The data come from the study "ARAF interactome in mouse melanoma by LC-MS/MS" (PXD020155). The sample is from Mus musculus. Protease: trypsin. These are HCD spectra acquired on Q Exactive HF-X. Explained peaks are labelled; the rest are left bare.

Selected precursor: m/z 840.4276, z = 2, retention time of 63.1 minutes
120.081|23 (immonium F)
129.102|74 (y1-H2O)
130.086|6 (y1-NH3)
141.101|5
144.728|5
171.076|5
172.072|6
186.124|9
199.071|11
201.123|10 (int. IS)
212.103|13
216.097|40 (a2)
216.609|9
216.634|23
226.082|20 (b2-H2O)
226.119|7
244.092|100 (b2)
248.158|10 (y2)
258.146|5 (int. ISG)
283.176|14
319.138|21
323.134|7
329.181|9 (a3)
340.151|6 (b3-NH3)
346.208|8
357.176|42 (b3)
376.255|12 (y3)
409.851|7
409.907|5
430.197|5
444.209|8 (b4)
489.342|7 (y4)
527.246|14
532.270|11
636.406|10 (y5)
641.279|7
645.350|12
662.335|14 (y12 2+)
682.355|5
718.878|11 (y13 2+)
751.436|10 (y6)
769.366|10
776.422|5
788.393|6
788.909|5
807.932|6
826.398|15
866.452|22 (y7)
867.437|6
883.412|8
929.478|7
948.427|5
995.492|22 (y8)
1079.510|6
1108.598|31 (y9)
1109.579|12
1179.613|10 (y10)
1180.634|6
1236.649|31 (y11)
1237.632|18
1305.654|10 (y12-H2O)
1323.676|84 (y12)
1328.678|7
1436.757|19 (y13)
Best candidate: NEISGALEDDFLKTK (99%)
PTMs: none; Formula: C73H118N18O27; Calculated monoisotopic mass: 1678.8414 Da; Backbone bonds with an ion: 12 of 14; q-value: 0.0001; Protein: NKAP domain containing 1 (Nkapd1, E9PUQ3); Location: 77-91; Taxon: Mus musculus